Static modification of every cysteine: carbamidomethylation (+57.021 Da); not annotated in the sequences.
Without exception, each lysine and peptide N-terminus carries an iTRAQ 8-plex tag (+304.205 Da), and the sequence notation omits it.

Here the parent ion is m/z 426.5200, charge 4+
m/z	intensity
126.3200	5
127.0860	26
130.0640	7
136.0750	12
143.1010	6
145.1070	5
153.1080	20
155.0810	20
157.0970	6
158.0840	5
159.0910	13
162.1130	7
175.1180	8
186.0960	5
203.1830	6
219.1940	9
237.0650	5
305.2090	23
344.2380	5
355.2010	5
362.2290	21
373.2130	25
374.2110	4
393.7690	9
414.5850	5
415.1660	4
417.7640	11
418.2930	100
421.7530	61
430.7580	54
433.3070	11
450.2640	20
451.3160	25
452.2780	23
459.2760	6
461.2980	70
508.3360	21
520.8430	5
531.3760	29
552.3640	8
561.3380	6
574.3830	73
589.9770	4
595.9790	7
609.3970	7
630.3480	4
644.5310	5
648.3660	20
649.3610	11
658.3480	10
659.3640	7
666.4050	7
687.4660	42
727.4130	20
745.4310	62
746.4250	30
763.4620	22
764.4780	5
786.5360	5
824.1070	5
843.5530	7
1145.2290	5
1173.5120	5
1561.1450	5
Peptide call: GVLLVGPPGTGK
Confidence: 0.99
Mods: only the fixed ones; Precursor mass error: -5.5 ppm; Protein: ATP-dependent zinc metalloprotease FtsH (ftsH, A0A6B9XNC3); Residues: 215-226; Species: Phaeodactylum tricornutum; Neutral mass: 1702.051 Da
Peak annotations: 451.3160 (y1), 508.3360 (y2), 666.4050 (y4), 763.4620 (y5), 430.7580 (y6++), 459.2760 (y7++), 362.2290 (b1), 461.2980 (b2), 574.3830 (b3), 687.4660 (b4), 786.5360 (b5), 843.5530 (b6), 746.4250 (y5-NH3), 421.7530 (y6-H2O++), 450.2640 (y7-H2O++), 433.3070 (a2), 127.0860 (internal GP-CO), 155.0810 (internal GP), 157.0970 (internal VG), 305.2090 (intact tag)

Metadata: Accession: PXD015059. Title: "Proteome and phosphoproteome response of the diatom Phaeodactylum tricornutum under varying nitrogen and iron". The sample originates from Phaeodactylum tricornutum. The peptides result from digestion with trypsin. MS/MS acquired on LTQ Orbitrap Velos.